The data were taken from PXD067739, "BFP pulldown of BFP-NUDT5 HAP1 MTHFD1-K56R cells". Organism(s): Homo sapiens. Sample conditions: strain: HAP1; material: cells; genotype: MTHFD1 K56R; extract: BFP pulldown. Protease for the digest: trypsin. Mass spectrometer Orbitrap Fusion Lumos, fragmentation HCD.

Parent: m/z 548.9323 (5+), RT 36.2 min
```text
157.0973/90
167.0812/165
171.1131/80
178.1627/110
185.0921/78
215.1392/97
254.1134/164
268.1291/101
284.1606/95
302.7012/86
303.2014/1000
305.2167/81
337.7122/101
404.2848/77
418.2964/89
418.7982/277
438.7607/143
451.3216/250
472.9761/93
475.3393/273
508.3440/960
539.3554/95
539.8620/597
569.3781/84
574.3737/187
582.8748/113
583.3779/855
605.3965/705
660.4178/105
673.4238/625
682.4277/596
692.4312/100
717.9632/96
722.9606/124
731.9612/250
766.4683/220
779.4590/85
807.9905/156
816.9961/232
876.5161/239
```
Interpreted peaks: y3^2 = 303.2014; y2 = 508.3440; b5^2 = 583.3779; y3 = 605.3965; b7-H2O^2 = 673.4238; b4^2 = 539.8620; b7^2 = 682.4277; b2^2 = 418.7982; b3^2 = 475.3393; b8^2 = 731.9612; y1 = 451.3216; y6 = 876.5161; b10-H2O^2 = 816.9961; b9-H2O^2 = 766.4683; b5-H2O^2 = 574.3737; int(SP-H2O) = 167.0812; y6^2 = 438.7607; b8-H2O^2 = 722.9606; y4-H2O^2 = 337.7122; y4 = 692.4312; int(TL) = 215.1392; int(SP-CO) = 157.0973; y5 = 779.4590; cleaved tag = 305.2167; int(SP) = 185.0921; b1 = 404.2848
Peptide matches: {"[+304.2071]-VK[+304.2071]LESPTVSTLTPSSPGK[+304.2071]": "99%"}
Modified residues: a TMTpro tag on the N-terminus, a TMTpro tag on K2 and a TMTpro tag on K18
Formula: C104[13C]21H213N23[15N]6O37
Bonds covered: 13 of 17
Protein match: Pyrroline-5-carboxylate reductase 2 (PYCR2, Q96C36)
Taxon: Homo sapiens
Observed mass: 2739.625 Da
Order not fixed by the main ion series: P6-T7, S9-T12